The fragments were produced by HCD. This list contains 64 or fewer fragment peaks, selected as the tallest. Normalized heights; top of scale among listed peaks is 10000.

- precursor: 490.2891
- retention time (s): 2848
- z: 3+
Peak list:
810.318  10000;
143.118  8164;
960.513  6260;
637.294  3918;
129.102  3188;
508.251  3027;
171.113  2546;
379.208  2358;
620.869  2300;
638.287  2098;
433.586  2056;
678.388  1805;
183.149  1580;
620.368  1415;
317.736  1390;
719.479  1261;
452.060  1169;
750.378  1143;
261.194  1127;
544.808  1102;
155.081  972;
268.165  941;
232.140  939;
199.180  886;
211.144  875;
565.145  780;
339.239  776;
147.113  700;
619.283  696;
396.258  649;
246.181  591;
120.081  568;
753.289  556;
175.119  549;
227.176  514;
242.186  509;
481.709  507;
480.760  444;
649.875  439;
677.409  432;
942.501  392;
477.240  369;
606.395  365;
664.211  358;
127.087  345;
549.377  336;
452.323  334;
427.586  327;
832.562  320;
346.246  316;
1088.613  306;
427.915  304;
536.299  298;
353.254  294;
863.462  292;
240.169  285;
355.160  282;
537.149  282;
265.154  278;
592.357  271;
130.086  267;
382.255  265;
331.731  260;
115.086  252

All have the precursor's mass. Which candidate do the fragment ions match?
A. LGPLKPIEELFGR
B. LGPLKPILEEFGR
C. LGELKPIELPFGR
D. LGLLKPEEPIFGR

B

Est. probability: 99%
Peak identities: imm. F at 120.081; int(GP-28) at 127.087; a2 at 143.118; int(GP) at 155.081; b2 at 171.113; y1 at 175.119; int(PL-28) at 183.149; int(IL-28) at 199.180; int(PL) at 211.144; int(IL) at 227.176; y2 at 232.140; a3 at 240.169; int(LK) at 242.186; b3 at 268.165; int(PLK) at 339.239; y3 at 379.208; int(GPLK) at 396.258; y11(3+) at 433.586; int(LKPI) at 452.323; y8(2+) at 480.760; y4 at 508.251; y9-17(2+) at 536.299; y9(2+) at 544.808; int(PLKPI) at 549.377; b6 at 606.395; y5-18 at 619.283; y5 at 637.294; y11(2+) at 649.875; y12(2+) at 678.388; b7 at 719.479; y6 at 750.378; b8 at 832.562; y7 at 863.462; y8-18 at 942.501; y8 at 960.513; y9 at 1088.613